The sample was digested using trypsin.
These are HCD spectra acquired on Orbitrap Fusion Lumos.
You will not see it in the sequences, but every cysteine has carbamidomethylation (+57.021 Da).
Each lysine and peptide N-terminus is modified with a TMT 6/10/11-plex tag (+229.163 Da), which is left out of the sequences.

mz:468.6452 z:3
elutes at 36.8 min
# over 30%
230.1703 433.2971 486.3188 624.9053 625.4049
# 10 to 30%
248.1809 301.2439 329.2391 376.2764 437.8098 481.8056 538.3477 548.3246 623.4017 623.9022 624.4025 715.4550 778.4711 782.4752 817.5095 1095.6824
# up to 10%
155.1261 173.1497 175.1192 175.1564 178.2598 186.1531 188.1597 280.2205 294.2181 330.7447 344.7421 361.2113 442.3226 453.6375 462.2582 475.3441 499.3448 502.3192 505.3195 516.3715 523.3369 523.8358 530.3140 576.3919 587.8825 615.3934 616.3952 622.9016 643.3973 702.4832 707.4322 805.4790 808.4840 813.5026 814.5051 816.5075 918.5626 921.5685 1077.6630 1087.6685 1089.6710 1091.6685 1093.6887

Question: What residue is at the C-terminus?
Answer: Lysine [K].

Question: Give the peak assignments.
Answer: 376.2764 = y_1 +K, 433.2971 = y_2 +G, 548.3246 = y_3 +D, 481.8056 = y_5++ +GK, 538.3477 = y_6++ +L, 329.2391 = b_1 +V, 442.3226 = b_2 +L, 499.3448 = b_3 +G, 486.3188 = b_5++ +KD, 530.3140 = y_3-H2O, 301.2439 = a_1, 643.3973 = int(LGKD), 230.1703 = intact tag

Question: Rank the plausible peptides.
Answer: VLGKDGK
Match probability: 0.99
Close rivals: none

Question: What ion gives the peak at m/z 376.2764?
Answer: The signal at m/z 376.2764 is annotated y_1: the last residue (K), charge 1+.

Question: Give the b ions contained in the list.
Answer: b1, b2, b3 and b5.